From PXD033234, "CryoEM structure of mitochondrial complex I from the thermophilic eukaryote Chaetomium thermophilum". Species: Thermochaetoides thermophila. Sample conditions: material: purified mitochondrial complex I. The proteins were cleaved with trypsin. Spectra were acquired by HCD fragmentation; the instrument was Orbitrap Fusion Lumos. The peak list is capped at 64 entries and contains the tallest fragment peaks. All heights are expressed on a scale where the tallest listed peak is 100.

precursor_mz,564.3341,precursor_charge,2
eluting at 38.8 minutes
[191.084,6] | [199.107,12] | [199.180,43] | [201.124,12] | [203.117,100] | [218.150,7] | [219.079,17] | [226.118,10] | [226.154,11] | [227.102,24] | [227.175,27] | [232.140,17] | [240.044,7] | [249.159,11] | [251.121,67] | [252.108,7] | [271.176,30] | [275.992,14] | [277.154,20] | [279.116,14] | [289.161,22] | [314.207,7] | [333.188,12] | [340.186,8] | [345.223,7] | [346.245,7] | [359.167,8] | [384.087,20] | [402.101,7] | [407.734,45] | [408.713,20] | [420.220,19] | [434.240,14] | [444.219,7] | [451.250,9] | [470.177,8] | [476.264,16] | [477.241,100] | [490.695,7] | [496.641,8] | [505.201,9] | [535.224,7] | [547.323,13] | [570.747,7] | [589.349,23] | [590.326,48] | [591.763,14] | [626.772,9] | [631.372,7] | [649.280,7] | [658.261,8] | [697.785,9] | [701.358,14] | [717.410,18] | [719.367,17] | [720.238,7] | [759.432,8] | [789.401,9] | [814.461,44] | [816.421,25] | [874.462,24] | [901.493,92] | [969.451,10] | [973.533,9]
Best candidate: LISPQIMVAR (very strong)
Molecular formula: C50H90N14O13S
Calculated monoisotopic mass: 1126.6533 Da
Share of listed intensity explained: 27%
Backbone bonds with an ion: 6 of 9
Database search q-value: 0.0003
Protein match: Exocyst complex component SEC5 (CTHT_0033650, G0S5U5)
Residues: 360-369
Precursor neutral mass: 1126.654 Da
Peak annotations: a2 (199.180), b2 (227.175), b3 (314.207), y3 (345.223), y7 2+ (407.734), y8 2+ (451.250), y4 (476.264), y5 (589.349), y6 (717.410), y7 (814.461), y8 (901.493)